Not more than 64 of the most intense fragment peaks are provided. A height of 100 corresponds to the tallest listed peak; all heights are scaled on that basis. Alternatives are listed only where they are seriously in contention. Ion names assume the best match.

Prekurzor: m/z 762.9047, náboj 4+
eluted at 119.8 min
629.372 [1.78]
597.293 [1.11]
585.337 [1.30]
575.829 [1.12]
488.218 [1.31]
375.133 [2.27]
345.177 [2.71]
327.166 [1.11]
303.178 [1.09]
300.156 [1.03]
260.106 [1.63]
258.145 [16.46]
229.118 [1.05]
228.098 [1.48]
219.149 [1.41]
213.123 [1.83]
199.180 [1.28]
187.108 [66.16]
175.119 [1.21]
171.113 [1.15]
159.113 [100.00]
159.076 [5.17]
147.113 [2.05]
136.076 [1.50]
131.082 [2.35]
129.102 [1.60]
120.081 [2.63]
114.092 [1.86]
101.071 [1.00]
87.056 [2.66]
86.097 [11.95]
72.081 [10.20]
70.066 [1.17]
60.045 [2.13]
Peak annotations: 175.119 y1, 303.178 y3, 629.372 y6, 187.108 b2, 258.145 b3, 345.177 b4, 327.166 b4-H2O, 60.045 a1, 159.113 a2, 131.082 internal AS-CO, 159.076 internal AS, 171.113 internal VA, 229.118 internal VE, 72.081 imm. V, 86.097 imm. L/I, 87.056 imm. N, 101.071 imm. Q, 136.076 imm. Y
Sequences that fit: {"SVASSDQELTVEERNLLSVAYKNVIGAR": "60%"}

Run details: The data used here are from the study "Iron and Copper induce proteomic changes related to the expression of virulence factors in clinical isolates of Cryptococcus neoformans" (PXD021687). Biological source: Cryptococcus neoformans VNI. Cells were broken by bead beating in lysis buffer and the cytoplasmic extract was cleaned on a concentrator gel. Proteins were reduced, alkylated and digested in-gel with trypsin. Label-free nanoLC-MS/MS was run on an EASY-nLC1000 with a Q Exactive HF. Sample details: strain: clinical isolate 2807 (VNI); material: cytoplasmic protein extract of yeast cells; medium: minimal medium. Protein cleavage by trypsin. Which instrument? Q Exactive HF.